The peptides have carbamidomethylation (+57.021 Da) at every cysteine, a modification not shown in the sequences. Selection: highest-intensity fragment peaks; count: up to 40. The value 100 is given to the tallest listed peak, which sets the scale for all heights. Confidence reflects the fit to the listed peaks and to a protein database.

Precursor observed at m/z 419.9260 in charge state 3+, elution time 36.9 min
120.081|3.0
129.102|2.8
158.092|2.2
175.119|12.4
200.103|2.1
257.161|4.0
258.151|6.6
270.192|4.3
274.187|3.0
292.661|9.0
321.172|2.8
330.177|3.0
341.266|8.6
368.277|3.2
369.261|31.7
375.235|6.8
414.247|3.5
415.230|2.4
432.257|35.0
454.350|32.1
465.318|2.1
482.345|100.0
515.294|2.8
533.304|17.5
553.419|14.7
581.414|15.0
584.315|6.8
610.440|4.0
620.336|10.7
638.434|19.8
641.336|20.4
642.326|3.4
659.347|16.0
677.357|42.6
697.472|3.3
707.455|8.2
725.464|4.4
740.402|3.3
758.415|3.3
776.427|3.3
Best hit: RLVLVGSTGTVR
Certainty: 0.99
PTMs: none | Formula: C54H100N18O16 | Monoisotopic mass: 1256.7565 Da | Share of listed intensity explained: 88% | Precursor neutral mass: 1256.756 Da | Stretches of unproven order: R1-L2
Interpreted peaks:
mz,ion
175.119,y1
274.187,y2
375.235,y3
432.257,y4
533.304,y5
620.336,y6
677.357,y7
776.427,y8
270.192,b2
369.261,b3
482.345,b4
581.414,b5
638.434,b6
725.464,b7
158.092,y1-NH3
257.161,y2-NH3
415.230,y4-NH3
515.294,y5-H2O
258.151,y5-H2O²⁺
659.347,y7-H2O
330.177,y7-H2O²⁺
758.415,y8-H2O
465.318,b4-NH3
707.455,b7-H2O
341.266,a3
454.350,a4
553.419,a5
610.440,a6
697.472,a7
414.247,precursor-NH3³⁺

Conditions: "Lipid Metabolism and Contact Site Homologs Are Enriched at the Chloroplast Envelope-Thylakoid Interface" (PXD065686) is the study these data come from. Sample species: Lathyrus oleraceus. The sample: material: chloroplast membrane fraction; extract: sucrose gradient membrane fraction, in-gel tryptic digest. Cleaved with trypsin. Instrument: Orbitrap Eclipse.